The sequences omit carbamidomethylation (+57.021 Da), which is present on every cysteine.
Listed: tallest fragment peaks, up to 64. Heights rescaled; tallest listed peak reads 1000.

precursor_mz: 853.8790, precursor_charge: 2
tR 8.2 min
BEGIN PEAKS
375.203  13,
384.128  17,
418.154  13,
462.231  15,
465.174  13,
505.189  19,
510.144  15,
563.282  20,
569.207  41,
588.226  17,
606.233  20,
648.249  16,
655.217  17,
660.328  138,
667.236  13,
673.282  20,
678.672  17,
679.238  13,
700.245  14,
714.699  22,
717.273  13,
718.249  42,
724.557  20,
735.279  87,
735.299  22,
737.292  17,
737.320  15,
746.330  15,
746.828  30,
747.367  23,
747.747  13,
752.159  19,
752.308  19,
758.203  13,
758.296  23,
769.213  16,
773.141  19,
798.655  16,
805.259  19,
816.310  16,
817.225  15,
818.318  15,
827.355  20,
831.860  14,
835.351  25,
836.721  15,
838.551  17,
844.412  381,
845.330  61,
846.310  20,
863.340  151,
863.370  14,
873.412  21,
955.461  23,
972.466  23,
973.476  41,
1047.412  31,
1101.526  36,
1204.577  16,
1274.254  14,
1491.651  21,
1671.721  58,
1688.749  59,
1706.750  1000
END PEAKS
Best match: unknown
Neutral mass: 1705.743 Da

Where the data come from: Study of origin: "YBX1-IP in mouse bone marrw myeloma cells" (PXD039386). Species sampled: Mus musculus. Sample details: material: bone marrow myeloma cells; treatment: immunoprecipitation with anti-YBX1 antibody; extract: YBX1 immunoprecipitate, in-gel trypsin digest. Protease: trypsin. Precursors were fragmented using CID; instrument: Q Exactive HF.